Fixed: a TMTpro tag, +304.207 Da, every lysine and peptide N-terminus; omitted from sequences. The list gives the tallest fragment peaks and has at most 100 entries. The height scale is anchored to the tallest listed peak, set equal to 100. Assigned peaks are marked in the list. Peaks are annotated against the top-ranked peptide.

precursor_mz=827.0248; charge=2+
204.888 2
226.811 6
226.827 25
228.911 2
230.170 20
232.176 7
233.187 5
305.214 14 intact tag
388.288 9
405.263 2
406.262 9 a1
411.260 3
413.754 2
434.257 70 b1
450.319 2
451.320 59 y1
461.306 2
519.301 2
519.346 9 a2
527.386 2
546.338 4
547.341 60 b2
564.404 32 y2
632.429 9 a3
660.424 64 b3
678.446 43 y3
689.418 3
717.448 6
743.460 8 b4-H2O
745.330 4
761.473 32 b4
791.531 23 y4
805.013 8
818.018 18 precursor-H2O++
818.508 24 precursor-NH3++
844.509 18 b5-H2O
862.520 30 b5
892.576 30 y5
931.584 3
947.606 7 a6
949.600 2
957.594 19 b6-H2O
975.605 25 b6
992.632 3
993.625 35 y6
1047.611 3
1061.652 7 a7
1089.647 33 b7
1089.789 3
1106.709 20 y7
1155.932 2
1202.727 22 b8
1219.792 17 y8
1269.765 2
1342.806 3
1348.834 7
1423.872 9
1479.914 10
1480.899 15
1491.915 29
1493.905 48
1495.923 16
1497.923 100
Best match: ELLTTLNLK (0.99)
Modifications: only the fixed ones
Precursor mass error: -1.2 ppm
Explained intensity: 67%
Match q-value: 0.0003
Neutral mass: 1652.035 Da

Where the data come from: Protease: trypsin. Mass spectrometer: Orbitrap Fusion Lumos.